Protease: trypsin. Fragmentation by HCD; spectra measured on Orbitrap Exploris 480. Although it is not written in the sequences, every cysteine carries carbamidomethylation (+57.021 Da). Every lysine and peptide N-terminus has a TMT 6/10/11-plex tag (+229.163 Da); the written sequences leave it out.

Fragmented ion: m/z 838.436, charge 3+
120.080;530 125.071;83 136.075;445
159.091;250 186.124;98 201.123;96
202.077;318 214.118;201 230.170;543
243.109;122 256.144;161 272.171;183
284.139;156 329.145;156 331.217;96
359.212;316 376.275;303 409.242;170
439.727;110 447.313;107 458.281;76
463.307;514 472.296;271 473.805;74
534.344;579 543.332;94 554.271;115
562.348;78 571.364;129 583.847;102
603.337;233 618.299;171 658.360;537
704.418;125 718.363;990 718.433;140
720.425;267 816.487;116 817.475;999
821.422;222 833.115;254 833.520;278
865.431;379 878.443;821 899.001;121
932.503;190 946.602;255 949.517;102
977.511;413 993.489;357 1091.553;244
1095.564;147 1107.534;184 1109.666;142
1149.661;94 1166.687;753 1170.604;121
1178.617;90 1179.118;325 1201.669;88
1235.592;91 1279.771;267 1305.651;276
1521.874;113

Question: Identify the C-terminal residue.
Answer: Lysine, K.

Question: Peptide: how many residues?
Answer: The peptide is 18 residues long.

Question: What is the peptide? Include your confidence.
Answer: ELADYGVNVDIYDPWASK (confident, 99%)

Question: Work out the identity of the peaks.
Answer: [(136.075, "immonium Y"), (159.091, "immonium W"), (186.124, "internal-VN-CO"), (214.118, "internal-VN"), (230.170, "intact tag"), (256.144, "internal-PW-CO"), (284.139, "internal-PW"), (329.145, "internal-NVD"), (331.217, "a1"), (359.212, "b1"), (376.275, "y1"), (409.242, "y5 2+"), (463.307, "y2"), (472.296, "b2"), (534.344, "y3"), (543.332, "b3"), (658.360, "b4"), (720.425, "y4"), (817.475, "y5"), (821.422, "b5"), (878.443, "b6"), (932.503, "y6"), (949.517, "a7"), (977.511, "b7"), (1091.553, "b8"), (1095.564, "y7"), (1305.651, "b10")]

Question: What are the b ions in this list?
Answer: b1, b2, b3, b4, b5, b6, b7, b8 and b10.